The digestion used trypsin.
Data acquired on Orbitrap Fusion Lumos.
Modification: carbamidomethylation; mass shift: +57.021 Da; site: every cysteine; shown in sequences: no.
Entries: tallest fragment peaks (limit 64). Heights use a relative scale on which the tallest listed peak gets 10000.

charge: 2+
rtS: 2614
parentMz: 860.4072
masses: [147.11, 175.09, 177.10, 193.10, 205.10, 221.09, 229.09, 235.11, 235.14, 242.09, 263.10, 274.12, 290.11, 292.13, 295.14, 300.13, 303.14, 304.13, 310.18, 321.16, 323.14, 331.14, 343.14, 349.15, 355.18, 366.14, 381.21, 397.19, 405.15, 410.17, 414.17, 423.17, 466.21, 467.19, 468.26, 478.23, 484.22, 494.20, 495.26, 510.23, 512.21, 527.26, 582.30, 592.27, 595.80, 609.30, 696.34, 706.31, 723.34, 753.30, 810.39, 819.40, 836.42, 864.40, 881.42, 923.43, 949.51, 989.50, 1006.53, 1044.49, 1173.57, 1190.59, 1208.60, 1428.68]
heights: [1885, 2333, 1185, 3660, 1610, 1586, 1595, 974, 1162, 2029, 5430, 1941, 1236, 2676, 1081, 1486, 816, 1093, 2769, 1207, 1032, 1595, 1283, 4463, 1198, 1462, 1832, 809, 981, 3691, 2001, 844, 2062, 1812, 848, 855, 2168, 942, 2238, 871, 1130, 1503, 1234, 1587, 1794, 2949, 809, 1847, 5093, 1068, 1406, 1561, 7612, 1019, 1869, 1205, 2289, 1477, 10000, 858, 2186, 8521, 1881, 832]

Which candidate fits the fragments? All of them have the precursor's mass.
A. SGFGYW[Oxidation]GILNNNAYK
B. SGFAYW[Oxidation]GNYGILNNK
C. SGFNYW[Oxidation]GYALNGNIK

Candidate A, SGFGYW[Oxidation]GILNNNAYK. Matches among the b and y ions: 14 for A, 4 for B and 4 for C.

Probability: 0.90
Annotation: 147.11 (y1) | 177.10 (GF-CO internal) | 193.10 (GY-CO internal) | 205.10 (GF internal) | 221.09 (GY internal) | 229.09 (NN internal) | 235.11 (AY internal) | 274.12 (b3-H2O) | 292.13 (b3) | 300.13 (NNA internal) | 310.18 (y2) | 321.16 (a4) | 331.14 (b4-H2O) | 343.14 (NNN internal) | 349.15 (b4) | 366.14 (YW[Oxidation] internal) | 381.21 (y3) | 414.17 (NNNA internal) | 423.17 (GYW[Oxidation] internal) | 478.23 (y4-NH3) | 484.22 (a5) | 494.20 (b5-H2O) | 495.26 (y4) | 512.21 (b5) | 592.27 (y5-NH3) | 609.30 (y5) | 706.31 (y6-NH3) | 723.34 (y6) | 753.30 (b7-H2O) | 819.40 (y7-NH3) | 836.42 (y7) | 949.51 (y8) | 989.50 (y9-NH3) | 1006.53 (y9) | 1208.60 (y10) | 1428.68 (y12)